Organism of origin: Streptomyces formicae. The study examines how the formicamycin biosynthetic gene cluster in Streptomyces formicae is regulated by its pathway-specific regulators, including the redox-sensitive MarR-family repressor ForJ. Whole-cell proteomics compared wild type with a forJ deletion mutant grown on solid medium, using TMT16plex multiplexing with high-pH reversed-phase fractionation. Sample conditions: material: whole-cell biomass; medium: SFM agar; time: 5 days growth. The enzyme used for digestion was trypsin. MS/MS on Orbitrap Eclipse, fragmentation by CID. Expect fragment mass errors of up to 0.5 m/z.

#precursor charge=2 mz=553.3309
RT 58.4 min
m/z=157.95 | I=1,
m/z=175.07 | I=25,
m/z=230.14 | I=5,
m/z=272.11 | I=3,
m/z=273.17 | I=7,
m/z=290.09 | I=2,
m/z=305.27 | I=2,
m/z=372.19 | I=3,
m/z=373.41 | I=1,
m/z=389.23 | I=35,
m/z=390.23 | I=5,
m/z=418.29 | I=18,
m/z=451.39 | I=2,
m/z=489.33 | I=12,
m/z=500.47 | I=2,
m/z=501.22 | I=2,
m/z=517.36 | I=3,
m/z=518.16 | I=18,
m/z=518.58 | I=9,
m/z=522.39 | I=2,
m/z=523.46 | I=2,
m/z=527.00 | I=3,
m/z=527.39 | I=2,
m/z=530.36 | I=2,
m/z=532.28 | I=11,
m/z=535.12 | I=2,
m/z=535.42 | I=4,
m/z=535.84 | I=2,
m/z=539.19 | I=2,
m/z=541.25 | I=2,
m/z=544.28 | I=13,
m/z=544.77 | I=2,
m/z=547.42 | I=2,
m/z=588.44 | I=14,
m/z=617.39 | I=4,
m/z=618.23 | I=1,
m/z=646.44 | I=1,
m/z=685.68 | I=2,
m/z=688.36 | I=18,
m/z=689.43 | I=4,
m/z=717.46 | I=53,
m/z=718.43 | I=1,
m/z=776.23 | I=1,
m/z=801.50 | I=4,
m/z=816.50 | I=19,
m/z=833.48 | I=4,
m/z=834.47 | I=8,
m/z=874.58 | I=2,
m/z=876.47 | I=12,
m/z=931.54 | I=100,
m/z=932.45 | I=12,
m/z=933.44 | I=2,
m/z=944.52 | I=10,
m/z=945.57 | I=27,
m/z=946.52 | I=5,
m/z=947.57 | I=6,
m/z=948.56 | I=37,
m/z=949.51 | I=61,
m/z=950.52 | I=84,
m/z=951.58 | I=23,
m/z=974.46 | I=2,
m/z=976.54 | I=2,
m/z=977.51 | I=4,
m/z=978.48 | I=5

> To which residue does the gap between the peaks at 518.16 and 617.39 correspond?
For a gap of 99.23, the match is valine (V), with residue mass 99.07.

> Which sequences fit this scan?
(tmtpro)-LAVEVDR
Assignment confidence: confident

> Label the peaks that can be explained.
175.07 is y1, 389.23 is y3, 518.16 is y4, 617.39 is y5, 688.36 is y6, 418.29 is b1, 489.33 is b2, 588.44 is b3, 717.46 is b4, 816.50 is b5, 931.54 is b6, 272.11 is y2-H2O, 273.17 is y2-NH3, 372.19 is y3-NH3, 544.28 is parent-H2O++, 618.23 is y5 isotope, 718.43 is b4 isotope, 932.45 is b6 isotope

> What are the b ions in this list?
b1, b2, b3, b4, b5 and b6.

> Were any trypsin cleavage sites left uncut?
No.

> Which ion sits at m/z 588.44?
The peak at m/z 588.44 is b3: the first 3 residues (LAV), charge 1+.

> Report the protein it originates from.
Mlc, transcriptional repressor of MalT (The transcriptional activator of maltose regulon) and manXYZ operon (KY5_6925, A0A291QKF6), residues 42 to 48 (not unique: other genes encoding it, 1).